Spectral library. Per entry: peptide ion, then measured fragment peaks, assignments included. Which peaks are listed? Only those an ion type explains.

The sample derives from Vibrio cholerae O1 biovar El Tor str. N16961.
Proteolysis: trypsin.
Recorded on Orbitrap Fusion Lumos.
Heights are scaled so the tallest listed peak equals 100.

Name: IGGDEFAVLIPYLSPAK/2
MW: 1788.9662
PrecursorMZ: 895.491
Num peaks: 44
120.081 7 immonium F
129.103 5 y1-H2O
136.076 7 immonium Y
147.113 7 y1
171.113 7 b2
218.151 4 y2
228.134 4 b3
230.077 10 int. GGD
233.128 6 int. PY-CO
245.077 10 int. DE
261.124 9 int. PY
277.119 5 int. EF
284.197 7 int. AVL
297.192 3 y3-H2O
315.203 39 y3
318.182 6 int. FAV
330.144 4 int. EFA-H2O
343.162 14 b4
348.155 6 int. EFA
359.120 13 int. GGDE
374.207 12 int. IPY
392.145 5 int. DEF
402.235 28 y4
431.265 5 int. FAVL
454.195 6 b5-H2O
461.239 16 int. PYLS
472.206 7 b5
515.321 9 y5
591.279 5 a6
619.273 5 b6
662.312 3 a7
672.301 3 b7-H2O
690.311 8 b7
757.429 6 y7-H2O
761.389 4 a8
771.374 3 b8-H2O
775.435 100 y7
789.379 11 b8
888.520 29 y8
902.463 6 b9
1001.605 37 y9
1100.673 26 y10
1171.711 25 y11
1318.781 11 y12
Certainty: confident, 99%